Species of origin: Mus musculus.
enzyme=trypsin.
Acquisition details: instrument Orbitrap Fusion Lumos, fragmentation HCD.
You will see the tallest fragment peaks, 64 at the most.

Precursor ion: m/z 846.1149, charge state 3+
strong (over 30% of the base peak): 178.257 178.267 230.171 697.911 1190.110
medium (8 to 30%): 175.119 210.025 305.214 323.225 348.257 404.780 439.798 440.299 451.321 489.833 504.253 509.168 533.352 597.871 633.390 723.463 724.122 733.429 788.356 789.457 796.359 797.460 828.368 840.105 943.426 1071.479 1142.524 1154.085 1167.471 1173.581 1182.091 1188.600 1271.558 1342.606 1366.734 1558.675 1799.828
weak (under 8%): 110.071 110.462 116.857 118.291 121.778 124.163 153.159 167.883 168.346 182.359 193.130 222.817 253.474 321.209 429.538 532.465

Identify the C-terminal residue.
R, that is, arginine.

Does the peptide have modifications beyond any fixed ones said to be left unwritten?
Yes, it has a TMTpro tag on the N-terminus and a TMTpro tag on K1.

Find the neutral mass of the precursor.
From (m/z − 1.00728) × 3 we get 2535.323 Da.

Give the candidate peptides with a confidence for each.
[TMTpro]-K[TMTpro]AAVSEAEAQFYEQNSR
Match probability: 99%

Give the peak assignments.
m/z 697.911: b8++
m/z 943.426: y7+
m/z 1142.524: y9+
m/z 440.299: b3++
m/z 733.429: b9++
m/z 1558.675: y13+
m/z 796.359: y6+
m/z 1271.558: y10+
m/z 797.460: b10++
m/z 597.871: b6++
m/z 633.390: b7++
m/z 404.780: b2++
m/z 305.214: tag ion
m/z 504.253: y4+
m/z 840.105: prec-H2O+++
m/z 533.352: b5++
m/z 1799.828: y16+
m/z 175.119: y1+
m/z 489.833: b4++
m/z 1071.479: y8+
m/z 1342.606: y11+

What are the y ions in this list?
y1, y4, y6, y7, y8, y9, y10, y11, y13 and y16.

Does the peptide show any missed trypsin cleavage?
1 in total, after K1.